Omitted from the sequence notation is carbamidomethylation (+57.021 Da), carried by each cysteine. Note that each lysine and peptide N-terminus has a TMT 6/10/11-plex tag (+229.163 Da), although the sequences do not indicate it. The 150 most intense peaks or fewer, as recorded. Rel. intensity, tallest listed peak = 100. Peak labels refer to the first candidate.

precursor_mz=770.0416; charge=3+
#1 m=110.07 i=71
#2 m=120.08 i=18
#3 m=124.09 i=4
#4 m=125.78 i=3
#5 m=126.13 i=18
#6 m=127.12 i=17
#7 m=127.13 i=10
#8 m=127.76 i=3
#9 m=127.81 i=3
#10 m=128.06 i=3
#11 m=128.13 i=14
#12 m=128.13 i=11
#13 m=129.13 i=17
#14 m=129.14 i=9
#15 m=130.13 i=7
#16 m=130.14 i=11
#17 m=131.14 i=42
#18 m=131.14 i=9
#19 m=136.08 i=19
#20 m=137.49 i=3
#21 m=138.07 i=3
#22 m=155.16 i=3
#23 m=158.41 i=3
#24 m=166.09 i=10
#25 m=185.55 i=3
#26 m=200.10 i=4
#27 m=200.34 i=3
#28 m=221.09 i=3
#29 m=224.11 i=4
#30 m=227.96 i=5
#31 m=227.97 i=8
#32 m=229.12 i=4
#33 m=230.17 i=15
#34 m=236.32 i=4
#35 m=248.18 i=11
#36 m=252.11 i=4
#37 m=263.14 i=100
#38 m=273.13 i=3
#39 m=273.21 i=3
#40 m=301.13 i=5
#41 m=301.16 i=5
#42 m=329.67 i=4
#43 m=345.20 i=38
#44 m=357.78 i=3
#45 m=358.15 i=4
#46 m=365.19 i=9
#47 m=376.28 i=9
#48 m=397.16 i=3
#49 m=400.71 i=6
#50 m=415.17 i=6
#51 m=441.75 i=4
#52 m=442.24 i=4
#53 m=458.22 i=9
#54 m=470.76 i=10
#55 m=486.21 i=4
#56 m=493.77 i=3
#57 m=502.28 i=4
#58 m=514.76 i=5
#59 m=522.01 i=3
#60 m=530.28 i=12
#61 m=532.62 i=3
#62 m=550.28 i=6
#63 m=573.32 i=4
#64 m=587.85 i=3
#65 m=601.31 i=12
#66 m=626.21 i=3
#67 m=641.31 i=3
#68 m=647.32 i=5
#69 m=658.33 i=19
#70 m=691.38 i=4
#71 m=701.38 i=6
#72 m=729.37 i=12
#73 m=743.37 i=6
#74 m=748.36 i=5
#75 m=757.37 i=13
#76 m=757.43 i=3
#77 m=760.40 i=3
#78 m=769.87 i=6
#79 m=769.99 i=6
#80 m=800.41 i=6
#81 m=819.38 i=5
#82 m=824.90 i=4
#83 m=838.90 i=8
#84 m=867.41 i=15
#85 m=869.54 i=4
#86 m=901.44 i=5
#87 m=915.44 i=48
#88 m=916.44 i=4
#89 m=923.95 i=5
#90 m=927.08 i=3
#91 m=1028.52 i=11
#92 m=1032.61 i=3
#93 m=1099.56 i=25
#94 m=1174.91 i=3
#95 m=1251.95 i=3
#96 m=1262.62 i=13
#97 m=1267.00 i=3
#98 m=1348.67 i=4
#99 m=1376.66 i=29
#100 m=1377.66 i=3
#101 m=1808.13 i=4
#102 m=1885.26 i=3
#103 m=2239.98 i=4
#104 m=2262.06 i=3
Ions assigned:
166.09  y1 +F
263.14  y2 +P
345.20  b1 +N[+0.9840]
530.28  b3 +GQ
601.31  b4 +A
658.33  b5 +G
729.37  b6 +A
800.41  b7 +A
915.44  b8 +D
1028.52  b9 +L
1099.56  b10 +A
1262.62  b11 +Y
1376.66  b12 +N
757.37  b13^2+ +H
838.90  b14^2+ +Y
867.41  b15^2+ +G
923.95  b16^2+ +L
458.22  y8-NH3^2+
641.31  b5-NH3
748.36  b13-H2O^2+
502.28  a3
573.32  a4
701.38  a6
1348.67  a12
200.10  int QA
221.09  int YG
224.11  int NH-CO
229.12  int DL
252.11  int NH
273.13  int HY-CO
301.13  int HY
358.15  int HYG
415.17  int YNH
486.21  int AYNH
110.07  Imm-H
120.08  Imm-F
136.08  Imm-Y
230.17  tag ion
126.13  reporter
127.12  reporter
127.13  reporter
128.13  reporter
128.13  reporter
129.13  reporter
129.14  reporter
130.13  reporter
130.14  reporter
131.14  reporter
131.14  reporter
916.44  b8 M+1
1377.66  b12 M+1
First choice: N[+0.9840]GQAGAADLAYNHYGLAQPF, firm
Calculated mass: 2307.1123 Da; Precursor error: -4.0 ppm; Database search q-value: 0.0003; Stretches of unproven order: G2-Q3, A17-Q18

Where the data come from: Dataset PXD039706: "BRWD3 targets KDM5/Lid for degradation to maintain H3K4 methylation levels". Taxonomy: Drosophila melanogaster. Conditions of this sample: material: embryos; time: 18-24 h after egg laying; extract: anti-HA immunoprecipitation; mixed conditions: BRWD3-HA IP and Oregon-R control IP, 3 replicates each. The peptides come from proteins digested with trypsin. Recorded with HCD fragmentation (instrument: Orbitrap Fusion).